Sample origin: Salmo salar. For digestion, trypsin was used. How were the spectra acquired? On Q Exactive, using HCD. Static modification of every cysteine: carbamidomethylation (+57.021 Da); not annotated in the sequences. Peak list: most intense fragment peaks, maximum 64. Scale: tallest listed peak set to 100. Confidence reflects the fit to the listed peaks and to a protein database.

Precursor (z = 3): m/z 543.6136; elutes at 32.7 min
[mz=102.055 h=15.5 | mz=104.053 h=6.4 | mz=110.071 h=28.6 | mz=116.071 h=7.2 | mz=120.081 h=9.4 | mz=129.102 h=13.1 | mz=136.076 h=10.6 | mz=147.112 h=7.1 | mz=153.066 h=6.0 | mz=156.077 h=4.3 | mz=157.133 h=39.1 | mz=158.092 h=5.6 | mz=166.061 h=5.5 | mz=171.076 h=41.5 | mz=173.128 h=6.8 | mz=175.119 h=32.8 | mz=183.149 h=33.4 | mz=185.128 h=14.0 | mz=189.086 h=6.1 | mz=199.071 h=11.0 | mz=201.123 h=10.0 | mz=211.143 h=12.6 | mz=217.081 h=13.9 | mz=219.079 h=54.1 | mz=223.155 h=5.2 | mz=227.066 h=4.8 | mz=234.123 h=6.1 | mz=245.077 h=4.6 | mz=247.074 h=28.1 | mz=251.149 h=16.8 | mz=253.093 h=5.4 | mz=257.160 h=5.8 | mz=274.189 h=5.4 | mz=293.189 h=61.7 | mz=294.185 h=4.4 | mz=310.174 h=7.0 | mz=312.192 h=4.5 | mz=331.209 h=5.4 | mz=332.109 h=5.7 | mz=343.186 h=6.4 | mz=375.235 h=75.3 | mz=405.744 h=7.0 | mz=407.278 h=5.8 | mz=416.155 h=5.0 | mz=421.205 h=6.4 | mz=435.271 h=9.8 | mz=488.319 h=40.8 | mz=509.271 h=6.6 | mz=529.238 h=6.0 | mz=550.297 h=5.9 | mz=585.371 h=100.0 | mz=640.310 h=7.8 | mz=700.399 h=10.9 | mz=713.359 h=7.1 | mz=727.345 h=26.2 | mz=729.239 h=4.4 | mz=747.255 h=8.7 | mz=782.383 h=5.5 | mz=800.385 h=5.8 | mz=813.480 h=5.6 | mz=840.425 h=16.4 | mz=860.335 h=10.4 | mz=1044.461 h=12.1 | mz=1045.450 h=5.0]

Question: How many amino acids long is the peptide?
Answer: Residue count: 14.

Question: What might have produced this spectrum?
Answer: AILHN(deam)YSEDPITVR - 98%

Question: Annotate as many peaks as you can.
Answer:
102.055: immonium E
110.071: immonium H
136.076: immonium Y
157.133: a2
158.092: y1-NH3
173.128: int TV-CO
175.119: y1
183.149: int PI-CO
185.128: b2
189.086: int SE-CO
199.071: int SE-H2O
201.123: int TV
211.143: int PI
217.081: int SE
223.155: int LH-CO
227.066: int ED-H2O
245.077: int ED
251.149: int LH
253.093: int HN(deam)
257.160: y2-NH3
274.189: y2
293.189: y5^2
312.192: int PIT
332.109: int SED
375.235: y3
407.278: a4
416.155: int HN(deam)Y
435.271: b4
488.319: y4
529.238: int LHN(deam)Y
550.297: b5
585.371: y5
700.399: y6
713.359: b6
782.383: b7-H2O
800.385: b7
1044.461: b9

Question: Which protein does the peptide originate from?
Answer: Complement C3 (LOC106595495, A0A1S3QRL5), residues 854 to 867; it is shared, with other genes numbering 3.